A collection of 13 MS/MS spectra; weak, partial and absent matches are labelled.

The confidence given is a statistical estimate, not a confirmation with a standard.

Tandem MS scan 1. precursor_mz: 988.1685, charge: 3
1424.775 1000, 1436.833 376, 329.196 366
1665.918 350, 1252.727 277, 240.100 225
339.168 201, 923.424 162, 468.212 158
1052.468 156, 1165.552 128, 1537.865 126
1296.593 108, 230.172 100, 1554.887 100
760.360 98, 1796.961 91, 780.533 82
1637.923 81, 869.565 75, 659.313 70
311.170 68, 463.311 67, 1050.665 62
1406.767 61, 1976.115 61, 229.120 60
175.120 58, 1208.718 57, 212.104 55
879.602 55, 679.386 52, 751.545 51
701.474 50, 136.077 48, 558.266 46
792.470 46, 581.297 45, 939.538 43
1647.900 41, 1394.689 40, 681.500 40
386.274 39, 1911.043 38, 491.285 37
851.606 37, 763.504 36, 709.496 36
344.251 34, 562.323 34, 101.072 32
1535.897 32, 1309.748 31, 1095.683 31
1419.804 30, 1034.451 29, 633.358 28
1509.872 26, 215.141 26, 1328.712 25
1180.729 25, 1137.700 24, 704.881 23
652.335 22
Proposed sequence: [+229.1629]-RPILAVGNSDGDLQMLEYTTGGDGPR as its M+1 isotope
P(correct): 99%
Backbone bonds with an ion: 19 of 25; Protein match: Haloacid dehalogenase-like hydrolase (H16_A1601, Q0KB88)
Peak identities:
175.120 y1
329.196 y3
558.266 y6
659.313 y7
760.360 y8
923.424 y9
1052.468 y10
1165.552 y11
1296.593 y12
386.274 b1
709.496 b4
780.533 b5
879.602 b6
1050.665 b8
1137.700 b9
1252.727 b10
1309.748 b11
1424.775 b12
1537.865 b13
1665.918 b14
1796.961 b15
1034.451 y10-H2O
763.504 b5-NH3
1406.767 b12-H2O
1647.900 b14-H2O
681.500 a4
851.606 a6
1509.872 a13
1637.923 a14
229.120 DL internal
101.072 Imm-Q
136.077 Imm-Y
230.172 intact tag

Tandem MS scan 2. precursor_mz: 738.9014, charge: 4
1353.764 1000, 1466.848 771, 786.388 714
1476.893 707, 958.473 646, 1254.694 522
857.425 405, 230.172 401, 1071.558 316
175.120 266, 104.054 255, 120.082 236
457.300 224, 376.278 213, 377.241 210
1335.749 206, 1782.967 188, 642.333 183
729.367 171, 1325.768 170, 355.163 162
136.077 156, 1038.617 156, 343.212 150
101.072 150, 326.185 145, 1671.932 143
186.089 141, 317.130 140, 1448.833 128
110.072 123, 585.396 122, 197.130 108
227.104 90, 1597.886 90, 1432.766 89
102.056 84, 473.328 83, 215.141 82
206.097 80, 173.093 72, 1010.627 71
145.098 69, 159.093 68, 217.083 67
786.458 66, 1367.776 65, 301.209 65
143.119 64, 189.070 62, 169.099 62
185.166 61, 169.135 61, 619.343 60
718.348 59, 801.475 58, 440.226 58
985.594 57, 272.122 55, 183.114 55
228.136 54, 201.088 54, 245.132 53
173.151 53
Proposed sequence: AGVK[+229.1629]PEQVSEVIMGQVLTAGSGQNPAR
P(correct): 99%
Backbone bonds with an ion: 16 of 26; Protein match: Acetyl-CoA acetyltransferase (phaA, P14611)
Peak identities:
175.120 y1
343.212 y3
642.333 y6
729.367 y7
786.388 y8
857.425 y9
958.473 y10
1071.558 y11
228.136 b3
585.396 b4
1038.617 b8
1254.694 b10
1353.764 b11
1466.848 b12
1597.886 b13
1782.967 b15
326.185 y3-NH3
440.226 y4-NH3
1432.766 y26-NH3^2+
619.343 b10-NH3^2+
1335.749 b11-H2O
1448.833 b12-H2O
101.072 a2
1010.627 a8
1325.768 a11
145.098 TA-CO internal
169.099 PA internal
173.093 TA internal
186.089 GQ internal
189.070 MG internal
197.130 LT-H2O internal
215.141 LT internal
217.083 SE internal
227.104 PE internal
245.132 IM internal
317.130 MGQ internal
355.163 PEQ internal
102.056 Imm-E
104.054 Imm-M
230.172 intact tag

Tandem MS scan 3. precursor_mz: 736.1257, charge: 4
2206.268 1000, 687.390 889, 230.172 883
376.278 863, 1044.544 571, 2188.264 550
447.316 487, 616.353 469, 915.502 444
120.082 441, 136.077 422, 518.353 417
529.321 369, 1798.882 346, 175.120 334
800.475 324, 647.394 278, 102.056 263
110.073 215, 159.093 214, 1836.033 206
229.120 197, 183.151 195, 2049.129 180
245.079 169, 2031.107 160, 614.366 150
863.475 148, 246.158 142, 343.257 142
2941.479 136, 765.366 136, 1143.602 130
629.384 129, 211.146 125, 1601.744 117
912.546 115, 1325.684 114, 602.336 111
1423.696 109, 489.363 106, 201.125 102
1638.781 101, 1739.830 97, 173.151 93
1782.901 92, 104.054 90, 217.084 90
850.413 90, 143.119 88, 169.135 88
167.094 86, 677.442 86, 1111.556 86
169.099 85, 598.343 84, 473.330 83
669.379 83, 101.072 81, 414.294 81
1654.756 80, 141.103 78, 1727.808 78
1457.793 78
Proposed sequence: [+229.1629]-IADSALDEVVVC[+57.0215]DTIPLSEEAAK[+229.1629], carrying a calcium ion in place of two protons (+37.947 Da) at an undetermined site
P(correct): 90%
Protein match: Ribose-phosphate pyrophosphokinase (prsA, Q0KEP8)
Peak identities:
376.278 y1
447.316 y2
518.353 y3
647.394 y4
863.475 y6
850.413 y13^2+
1798.882 y14
343.257 b1
414.294 b2
529.321 b3
616.353 b4
687.390 b5
800.475 b6
915.502 b7
1044.544 b8
1654.756 b13
629.384 y4-H2O
1423.696 y11-NH3
598.343 b4-H2O
669.379 b5-H2O
2941.479 precursor
183.151 IP-CO internal
201.125 LS internal
211.146 IP internal
217.084 SE internal
229.120 LD internal
245.079 DE internal
102.056 Imm-E
230.172 intact tag

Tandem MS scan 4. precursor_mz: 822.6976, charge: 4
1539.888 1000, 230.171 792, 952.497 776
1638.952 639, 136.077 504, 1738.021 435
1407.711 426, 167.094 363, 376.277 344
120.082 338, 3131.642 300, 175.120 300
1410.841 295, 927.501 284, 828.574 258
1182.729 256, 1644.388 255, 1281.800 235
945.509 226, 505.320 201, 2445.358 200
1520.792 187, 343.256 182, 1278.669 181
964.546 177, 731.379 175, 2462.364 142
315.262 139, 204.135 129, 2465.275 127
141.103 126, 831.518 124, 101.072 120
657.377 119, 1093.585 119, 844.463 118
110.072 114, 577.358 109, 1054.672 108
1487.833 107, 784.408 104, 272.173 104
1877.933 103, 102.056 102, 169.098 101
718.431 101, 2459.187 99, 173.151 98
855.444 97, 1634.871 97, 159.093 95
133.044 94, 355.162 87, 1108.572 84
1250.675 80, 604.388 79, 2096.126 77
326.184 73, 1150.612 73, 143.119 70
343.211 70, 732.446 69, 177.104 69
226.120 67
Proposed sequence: no reliable match

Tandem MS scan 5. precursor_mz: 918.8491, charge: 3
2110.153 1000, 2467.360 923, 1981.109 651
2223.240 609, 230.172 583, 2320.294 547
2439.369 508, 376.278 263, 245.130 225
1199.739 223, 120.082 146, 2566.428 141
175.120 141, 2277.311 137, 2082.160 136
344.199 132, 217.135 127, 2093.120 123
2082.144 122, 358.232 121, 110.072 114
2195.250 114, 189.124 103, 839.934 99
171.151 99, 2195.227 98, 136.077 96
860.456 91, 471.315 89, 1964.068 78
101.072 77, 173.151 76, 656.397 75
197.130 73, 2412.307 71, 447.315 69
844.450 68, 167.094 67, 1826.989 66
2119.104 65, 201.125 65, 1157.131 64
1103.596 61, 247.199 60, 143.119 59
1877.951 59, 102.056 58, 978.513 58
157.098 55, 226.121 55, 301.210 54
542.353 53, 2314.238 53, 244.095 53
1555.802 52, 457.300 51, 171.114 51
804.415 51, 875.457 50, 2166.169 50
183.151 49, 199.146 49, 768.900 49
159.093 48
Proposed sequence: [+229.1629]-QLANWK[+229.1629]PNAERVDEIPFVVA
P(correct): 99%
Backbone bonds with an ion: 11 of 19; Protein match: Aconitate hydratase (acnA, Q0K8F1); Specificity: one end was not made by the enzyme
Peak identities:
189.124 y2
358.232 b1
471.315 b2
542.353 b3
656.397 b4
1199.739 b6
1981.109 b13
2110.153 b14
2223.240 b15
2320.294 b16
2467.360 b17
2566.428 b18
171.114 y2-H2O
2082.144 y16-NH3
1964.068 b13-NH3
2093.120 b14-NH3
2082.160 a14
2195.250 a15
2439.369 a17
171.151 VV-CO internal
199.146 VV internal
217.135 PF-CO internal
245.130 PF internal
344.199 PFV internal
101.072 Imm-Q
102.056 Imm-E
120.082 Imm-F
159.093 Imm-W
230.172 intact tag

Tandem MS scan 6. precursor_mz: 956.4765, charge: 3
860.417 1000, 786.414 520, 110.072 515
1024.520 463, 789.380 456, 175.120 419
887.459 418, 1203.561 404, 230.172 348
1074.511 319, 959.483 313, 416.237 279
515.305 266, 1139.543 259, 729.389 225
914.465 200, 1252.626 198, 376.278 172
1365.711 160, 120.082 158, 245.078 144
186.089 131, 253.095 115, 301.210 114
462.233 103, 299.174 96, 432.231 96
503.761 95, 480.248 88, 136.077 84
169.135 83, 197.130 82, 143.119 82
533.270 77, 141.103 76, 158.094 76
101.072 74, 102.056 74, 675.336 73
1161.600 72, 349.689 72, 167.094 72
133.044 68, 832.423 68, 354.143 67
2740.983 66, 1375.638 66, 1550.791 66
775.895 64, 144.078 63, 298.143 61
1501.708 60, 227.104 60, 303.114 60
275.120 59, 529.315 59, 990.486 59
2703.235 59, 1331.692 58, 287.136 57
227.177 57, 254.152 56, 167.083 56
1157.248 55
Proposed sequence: [+229.1629]-ADVC[+57.0215]NAVDELGQLLDHTGPVAASER as its M+1 isotope
P(correct): 99%
Backbone bonds with an ion: 20 of 24; Protein match: Arginine/lysine/ornithine decarboxylase (ldcC, Q0K7L5)
Peak identities:
175.120 y1
462.233 y4
533.270 y5
729.389 y7
786.414 y8
887.459 y9
1024.520 y10
1139.543 y11
1252.626 y12
1365.711 y13
1550.791 y15
775.895 y15^2+
301.210 b1
416.237 b2
515.305 b3
675.336 b4
789.380 b5
860.417 b6
959.483 b7
1074.511 b8
1203.561 b9
1501.708 b12
990.486 b16^2+
158.094 y1-NH3
287.136 y2-NH3
503.761 y10-H2O^2+
832.423 a6
169.135 PV-CO internal
186.089 NA internal
197.130 PV internal
227.177 LL internal
245.078 DE internal
253.095 DH internal
254.152 GPV internal
299.174 LGQ internal
354.143 DHT internal
101.072 Imm-Q
102.056 Imm-E
110.072 Imm-H
133.044 Imm-C(cam)
230.172 intact tag

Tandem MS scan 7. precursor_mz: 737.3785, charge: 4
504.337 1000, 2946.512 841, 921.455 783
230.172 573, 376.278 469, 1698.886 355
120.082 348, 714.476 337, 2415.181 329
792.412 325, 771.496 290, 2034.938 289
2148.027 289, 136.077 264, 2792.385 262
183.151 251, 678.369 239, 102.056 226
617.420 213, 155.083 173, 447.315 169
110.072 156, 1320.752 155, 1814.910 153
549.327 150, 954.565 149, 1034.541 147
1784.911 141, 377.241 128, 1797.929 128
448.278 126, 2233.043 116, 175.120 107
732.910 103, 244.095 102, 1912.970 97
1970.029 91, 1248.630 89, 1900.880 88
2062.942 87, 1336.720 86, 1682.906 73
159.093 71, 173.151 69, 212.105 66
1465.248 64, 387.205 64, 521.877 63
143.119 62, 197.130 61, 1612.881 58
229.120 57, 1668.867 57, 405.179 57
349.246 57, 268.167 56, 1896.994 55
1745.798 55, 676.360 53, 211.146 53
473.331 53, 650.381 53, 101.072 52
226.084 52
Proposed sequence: not identified

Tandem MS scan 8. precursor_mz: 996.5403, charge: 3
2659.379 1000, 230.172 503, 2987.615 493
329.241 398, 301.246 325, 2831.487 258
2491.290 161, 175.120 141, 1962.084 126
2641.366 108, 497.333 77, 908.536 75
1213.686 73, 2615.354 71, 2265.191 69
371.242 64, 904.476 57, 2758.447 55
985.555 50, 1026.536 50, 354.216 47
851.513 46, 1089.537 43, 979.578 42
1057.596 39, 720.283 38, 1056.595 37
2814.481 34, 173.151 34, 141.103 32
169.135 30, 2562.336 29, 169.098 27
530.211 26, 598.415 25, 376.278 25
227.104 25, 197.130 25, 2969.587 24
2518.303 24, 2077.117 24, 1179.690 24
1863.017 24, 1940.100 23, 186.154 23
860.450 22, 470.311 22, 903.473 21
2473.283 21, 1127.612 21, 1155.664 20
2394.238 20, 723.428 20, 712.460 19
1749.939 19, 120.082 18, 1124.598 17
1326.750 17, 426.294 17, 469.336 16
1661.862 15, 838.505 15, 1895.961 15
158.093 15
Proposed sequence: unidentified

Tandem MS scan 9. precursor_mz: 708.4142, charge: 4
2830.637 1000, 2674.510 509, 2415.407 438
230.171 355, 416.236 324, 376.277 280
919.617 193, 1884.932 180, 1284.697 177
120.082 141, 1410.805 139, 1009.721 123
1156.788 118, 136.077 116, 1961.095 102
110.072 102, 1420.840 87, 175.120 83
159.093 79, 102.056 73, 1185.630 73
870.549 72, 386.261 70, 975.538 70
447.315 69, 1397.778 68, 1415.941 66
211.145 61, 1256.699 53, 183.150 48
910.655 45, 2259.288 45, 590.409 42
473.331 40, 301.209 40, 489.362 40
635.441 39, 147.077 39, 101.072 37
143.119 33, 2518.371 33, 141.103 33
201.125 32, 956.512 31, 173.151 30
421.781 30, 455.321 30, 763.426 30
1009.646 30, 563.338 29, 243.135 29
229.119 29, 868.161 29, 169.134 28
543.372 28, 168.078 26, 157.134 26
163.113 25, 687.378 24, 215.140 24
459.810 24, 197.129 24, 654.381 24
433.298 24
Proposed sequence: [+229.1629]-ADPK[+229.1629]PASLGDIWSDWK[+229.1629]K[+229.1629]
P(correct): 99%
Backbone bonds with an ion: 8 of 16; Protein match: Hypothetical lipoprotein (H16_B2304, Q0JYT8); Specificity: one end was not made by the enzyme
Peak identities:
376.277 y1
919.617 y3
654.381 y6^2+
1420.840 y7
1961.095 y13
2415.407 y15
301.209 b1
416.236 b2
870.549 b4
563.338 b7^2+
1410.805 b10
956.512 b14^2+
2830.637 precursor
159.093 Imm-W
230.171 intact tag

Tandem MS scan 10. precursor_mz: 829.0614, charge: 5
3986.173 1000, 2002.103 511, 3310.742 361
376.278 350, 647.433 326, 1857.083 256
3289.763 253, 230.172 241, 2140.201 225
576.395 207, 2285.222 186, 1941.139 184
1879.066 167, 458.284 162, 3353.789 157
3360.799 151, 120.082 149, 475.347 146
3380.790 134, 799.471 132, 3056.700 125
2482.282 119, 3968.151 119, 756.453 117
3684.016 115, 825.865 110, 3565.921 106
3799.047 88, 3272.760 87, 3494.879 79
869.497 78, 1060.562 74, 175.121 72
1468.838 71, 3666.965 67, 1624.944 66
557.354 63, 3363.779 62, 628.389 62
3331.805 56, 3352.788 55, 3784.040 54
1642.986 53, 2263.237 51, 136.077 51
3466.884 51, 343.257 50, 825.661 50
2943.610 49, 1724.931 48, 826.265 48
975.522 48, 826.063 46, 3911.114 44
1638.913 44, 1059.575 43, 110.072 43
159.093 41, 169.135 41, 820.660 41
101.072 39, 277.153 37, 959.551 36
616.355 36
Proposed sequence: none found

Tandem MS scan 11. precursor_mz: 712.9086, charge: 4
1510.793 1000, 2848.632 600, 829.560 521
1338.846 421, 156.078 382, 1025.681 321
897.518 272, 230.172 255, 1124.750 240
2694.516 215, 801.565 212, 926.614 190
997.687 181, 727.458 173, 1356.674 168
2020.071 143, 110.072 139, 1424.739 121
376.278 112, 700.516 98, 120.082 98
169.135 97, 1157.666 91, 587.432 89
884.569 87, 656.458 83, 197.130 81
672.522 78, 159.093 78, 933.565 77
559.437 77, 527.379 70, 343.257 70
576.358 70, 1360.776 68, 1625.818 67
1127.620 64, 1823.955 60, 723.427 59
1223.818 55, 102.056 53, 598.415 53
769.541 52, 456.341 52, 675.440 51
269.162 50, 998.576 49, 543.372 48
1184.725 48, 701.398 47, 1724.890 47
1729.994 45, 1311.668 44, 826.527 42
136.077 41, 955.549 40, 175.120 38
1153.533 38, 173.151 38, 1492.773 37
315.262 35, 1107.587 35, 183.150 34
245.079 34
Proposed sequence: no peptide assigned

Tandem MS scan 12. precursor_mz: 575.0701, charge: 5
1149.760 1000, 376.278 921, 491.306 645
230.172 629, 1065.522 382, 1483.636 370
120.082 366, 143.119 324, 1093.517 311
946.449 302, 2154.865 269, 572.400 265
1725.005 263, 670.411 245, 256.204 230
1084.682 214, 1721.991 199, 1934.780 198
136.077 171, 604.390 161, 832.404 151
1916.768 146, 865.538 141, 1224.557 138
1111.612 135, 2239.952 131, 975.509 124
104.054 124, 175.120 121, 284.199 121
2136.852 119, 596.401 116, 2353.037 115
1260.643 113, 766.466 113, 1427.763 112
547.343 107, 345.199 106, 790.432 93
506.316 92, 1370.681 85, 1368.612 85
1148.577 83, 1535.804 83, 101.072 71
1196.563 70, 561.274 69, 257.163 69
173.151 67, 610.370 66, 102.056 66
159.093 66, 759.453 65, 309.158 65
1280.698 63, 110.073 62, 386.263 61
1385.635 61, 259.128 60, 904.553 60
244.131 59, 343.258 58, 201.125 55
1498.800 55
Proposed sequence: [+229.1629]-DTDRDNFMSGDQAVDYGLIDK[+229.1629] with a calcium ion in place of two protons (+37.947 Da); the site is not settled
P(correct): 90%
Protein match: ATP-dependent Clp protease proteolytic subunit (clpP, Q0KBK4)
Peak identities:
376.278 y1
491.306 y2
604.390 y3
1260.643 y9
345.199 b1
561.274 b3
832.404 b5
946.449 b6
1093.517 b7
1224.557 b8
1368.612 b10
1483.636 b11
1934.780 b15
2154.865 b17
1370.681 y10-H2O
1916.768 b15-H2O
2136.852 b17-H2O
1065.522 a7
1196.563 a8
284.199 GLI internal
101.072 Imm-Q
104.054 Imm-M
120.082 Imm-F
136.077 Imm-Y
230.172 intact tag

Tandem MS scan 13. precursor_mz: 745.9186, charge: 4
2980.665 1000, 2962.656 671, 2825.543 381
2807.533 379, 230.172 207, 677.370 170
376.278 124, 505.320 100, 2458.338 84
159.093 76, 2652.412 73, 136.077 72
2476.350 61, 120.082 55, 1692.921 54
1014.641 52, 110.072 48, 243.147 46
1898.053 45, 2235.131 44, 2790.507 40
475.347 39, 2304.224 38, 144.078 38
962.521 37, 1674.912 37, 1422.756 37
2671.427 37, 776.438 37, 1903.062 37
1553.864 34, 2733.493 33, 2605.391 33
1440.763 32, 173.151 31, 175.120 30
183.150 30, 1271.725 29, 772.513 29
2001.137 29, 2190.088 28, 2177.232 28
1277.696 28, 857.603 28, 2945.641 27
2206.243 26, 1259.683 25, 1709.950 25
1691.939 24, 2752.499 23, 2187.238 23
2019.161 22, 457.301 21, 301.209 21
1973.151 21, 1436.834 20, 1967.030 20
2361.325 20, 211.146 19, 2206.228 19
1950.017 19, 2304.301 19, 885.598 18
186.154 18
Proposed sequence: none found

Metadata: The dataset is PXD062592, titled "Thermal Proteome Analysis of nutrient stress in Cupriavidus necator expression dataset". Source organism: Cupriavidus necator H16. The study examines how Cupriavidus necator H16 responds to nitrogen limitation, which induces PHA bioplastic production. Cells were grown 48 h in minimal gluconate medium with full or limited ammonium. They were compared by expression proteomics and by TMT-labelled thermal proteome profiling of intact cells across a heat gradient. Cleaved with trypsin. Instrument of acquisition: Q Exactive. These are deconvoluted peaks, so an ion of higher charge, the precursor included, can appear at its 1+ m/z.